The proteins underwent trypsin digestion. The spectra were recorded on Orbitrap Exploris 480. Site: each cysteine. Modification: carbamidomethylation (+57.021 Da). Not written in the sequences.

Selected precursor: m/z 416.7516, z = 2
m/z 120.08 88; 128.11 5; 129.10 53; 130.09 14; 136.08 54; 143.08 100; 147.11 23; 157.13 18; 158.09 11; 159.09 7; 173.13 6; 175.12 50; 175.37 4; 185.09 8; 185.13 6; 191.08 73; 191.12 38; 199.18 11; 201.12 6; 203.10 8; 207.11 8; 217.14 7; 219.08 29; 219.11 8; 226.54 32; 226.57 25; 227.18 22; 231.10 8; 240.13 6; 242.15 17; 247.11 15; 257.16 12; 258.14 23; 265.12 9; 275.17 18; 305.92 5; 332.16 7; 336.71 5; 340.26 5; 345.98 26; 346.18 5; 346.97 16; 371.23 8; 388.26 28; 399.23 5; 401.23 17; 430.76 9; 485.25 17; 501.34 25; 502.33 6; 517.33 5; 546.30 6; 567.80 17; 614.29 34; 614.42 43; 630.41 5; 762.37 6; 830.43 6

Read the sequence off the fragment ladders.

For precursor m/z 416.7516 and charge 2+: neutral mass 831.489 Da.

With water plus a proton (19.018) as the starting point, the y ladder from the C-terminus reads:
y1 147.11: +128.09 = K
y2 275.17: +128.06 = Q
y3 388.26: +113.09 = L/I
y4 501.34: +113.08 = L/I
y5 614.42: +113.08 = L/I
From the final y ion to the full peptide (MH+): 218.08 = a gap (could be A + M(+15.99), or M + S, in either order)

With a proton (1.007) as the starting point, the b ladder from the N-terminus reads:
b2 219.08: +218.07 = a gap (could be A + M(+15.99), or M + S, in either order)
b3 332.16: +113.08 = L/I

Putting the steps together: <218.07>LLLQK. This is not a full sequence. L stands for leucine or isoleucine, which have the same mass.

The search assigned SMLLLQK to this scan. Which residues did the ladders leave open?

218.07 = SM (calculated 218.073)
Calculated mass 831.489 Da; observed 831.489 Da.

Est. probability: 99%
Interpreted peaks: 129.10 -> y1-H2O, 130.09 -> y1-NH3, 147.11 -> y1, 191.08 -> a2, 219.08 -> b2, 257.16 -> y2-H2O, 258.14 -> y2-NH3, 275.17 -> y2, 332.16 -> b3, 340.26 -> int. LLL, 371.23 -> y3-NH3, 388.26 -> y3, 501.34 -> y4, 614.42 -> y5